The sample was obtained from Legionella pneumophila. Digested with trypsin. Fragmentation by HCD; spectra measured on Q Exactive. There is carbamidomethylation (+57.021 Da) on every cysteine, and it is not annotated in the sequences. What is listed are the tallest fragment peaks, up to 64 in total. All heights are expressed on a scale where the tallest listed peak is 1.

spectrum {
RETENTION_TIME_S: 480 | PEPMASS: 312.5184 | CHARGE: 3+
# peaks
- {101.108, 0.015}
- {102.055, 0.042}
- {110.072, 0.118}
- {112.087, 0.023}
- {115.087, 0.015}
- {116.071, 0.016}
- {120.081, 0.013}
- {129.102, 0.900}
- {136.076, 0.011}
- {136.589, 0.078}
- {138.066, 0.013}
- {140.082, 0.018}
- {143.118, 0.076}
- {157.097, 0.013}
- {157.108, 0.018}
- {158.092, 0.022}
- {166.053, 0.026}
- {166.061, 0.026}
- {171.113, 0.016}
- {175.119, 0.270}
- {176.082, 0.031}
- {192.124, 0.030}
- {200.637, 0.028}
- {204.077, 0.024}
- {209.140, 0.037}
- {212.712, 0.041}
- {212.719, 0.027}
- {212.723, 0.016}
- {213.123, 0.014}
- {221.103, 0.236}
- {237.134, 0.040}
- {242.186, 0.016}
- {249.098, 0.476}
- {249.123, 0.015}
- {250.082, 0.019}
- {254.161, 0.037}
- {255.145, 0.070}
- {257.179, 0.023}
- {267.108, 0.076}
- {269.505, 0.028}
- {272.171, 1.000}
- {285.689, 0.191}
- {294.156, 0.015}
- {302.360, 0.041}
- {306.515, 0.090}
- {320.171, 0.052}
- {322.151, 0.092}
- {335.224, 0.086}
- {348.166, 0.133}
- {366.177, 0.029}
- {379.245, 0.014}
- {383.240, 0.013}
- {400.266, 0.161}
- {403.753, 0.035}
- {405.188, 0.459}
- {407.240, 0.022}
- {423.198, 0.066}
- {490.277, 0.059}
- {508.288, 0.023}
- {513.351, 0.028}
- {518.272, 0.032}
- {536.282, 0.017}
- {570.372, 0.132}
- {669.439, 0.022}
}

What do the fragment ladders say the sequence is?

Precursor m/z = 312.5184, charge = 3+, neutral mass = 934.533 Da.

Take water plus a proton (19.018) as the start and read the y series from the C-terminus:
y1 175.119: +156.101 = R
y2 272.171: +97.052 = P
y3 400.266: +128.095 = K
y4 513.351: +113.085 = L/I
y5 570.372: +57.021 = G
y6 669.439: +99.067 = V
Difference between MH+ and the last y ion: 266.10 = a gap consistent with E + H

b ions in order from the N-terminus, measured from a proton (1.007):
b2 267.108: +266.101 = a gap consistent with E + H
b3 366.177: +99.069 = V
b4 423.198: +57.021 = G
b5 536.282: +113.084 = L/I
Step from the final b ion to the whole peptide (MH+ - H2O): 381.25 = an unassigned stretch

From these steps alone: <gap 266.101>VGLKPR. Any L could be I.

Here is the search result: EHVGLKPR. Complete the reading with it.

266.101 = EH (calculated 266.102)
The whole peptide comes to 934.535 Da, against 934.533 measured.

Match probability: 99%
Annotated peaks: 101.108 is imm(K), 102.055 is a1, 110.072 is imm(H), 112.087 is imm(R-NH3), 129.102 is internal-VG-CO, 136.589 is y2++, 143.118 is internal-GL-CO, 157.097 is internal-VG, 157.108 is y1-H2O, 158.092 is y1-NH3, 171.113 is internal-GL, 175.119 is y1, 192.124 is y3-NH3++, 200.637 is y3++, 209.140 is internal-HV-CO, 237.134 is internal-HV, 242.186 is internal-LK, 249.098 is b2-H2O, 254.161 is y2-H2O, 255.145 is y2-NH3, 257.179 is y4++, 267.108 is b2, 269.505 is y7+++, 272.171 is y2, 285.689 is y5++, 294.156 is internal-HVG, 306.515 is precursor-H2O+++, 335.224 is y6++, 348.166 is b3-H2O, 366.177 is b3, 383.240 is y3-NH3, 400.266 is y3, 403.753 is y7++, 405.188 is b4-H2O, 407.240 is internal-HVGL, 423.198 is b4, 508.288 is a5, 513.351 is y4, 518.272 is b5-H2O, 536.282 is b5, 570.372 is y5, 669.439 is y6